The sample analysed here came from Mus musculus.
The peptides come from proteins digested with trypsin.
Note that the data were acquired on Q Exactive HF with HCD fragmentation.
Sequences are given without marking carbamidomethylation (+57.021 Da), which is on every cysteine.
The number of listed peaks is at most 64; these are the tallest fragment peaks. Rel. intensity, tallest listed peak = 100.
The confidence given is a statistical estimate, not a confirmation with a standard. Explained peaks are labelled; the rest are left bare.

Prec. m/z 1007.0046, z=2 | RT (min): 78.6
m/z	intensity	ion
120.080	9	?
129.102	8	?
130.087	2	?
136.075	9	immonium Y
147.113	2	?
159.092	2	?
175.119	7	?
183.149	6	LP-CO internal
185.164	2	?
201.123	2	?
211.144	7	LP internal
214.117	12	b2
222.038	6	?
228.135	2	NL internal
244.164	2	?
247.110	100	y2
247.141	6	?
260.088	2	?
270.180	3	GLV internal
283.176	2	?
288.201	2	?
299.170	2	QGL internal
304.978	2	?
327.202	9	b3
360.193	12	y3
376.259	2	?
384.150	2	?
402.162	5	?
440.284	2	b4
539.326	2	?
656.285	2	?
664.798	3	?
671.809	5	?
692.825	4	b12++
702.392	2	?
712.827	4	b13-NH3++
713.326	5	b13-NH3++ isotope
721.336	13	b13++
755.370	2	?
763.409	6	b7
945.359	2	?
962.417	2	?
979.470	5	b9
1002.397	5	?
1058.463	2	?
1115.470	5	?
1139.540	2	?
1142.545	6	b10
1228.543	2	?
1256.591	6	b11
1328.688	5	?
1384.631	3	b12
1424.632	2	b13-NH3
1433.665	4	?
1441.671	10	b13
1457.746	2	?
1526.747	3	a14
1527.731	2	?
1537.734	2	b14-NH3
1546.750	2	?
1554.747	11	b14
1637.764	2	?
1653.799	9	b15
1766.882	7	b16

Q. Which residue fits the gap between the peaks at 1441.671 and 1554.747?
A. It works out to 113.076, which fits leucine or isoleucine (L/I) (residue mass 113.084).

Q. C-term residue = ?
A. Methionine (M)

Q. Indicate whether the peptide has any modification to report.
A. No, there is none to report.

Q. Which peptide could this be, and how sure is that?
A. VNLIGEHTDYNQGLVLPM
Confidence: 99%
Alternatives: none in contention

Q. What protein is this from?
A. Galactokinase (Galk1, Q9R0N0), residues 38 to 55.

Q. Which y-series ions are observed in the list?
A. y2 and y3.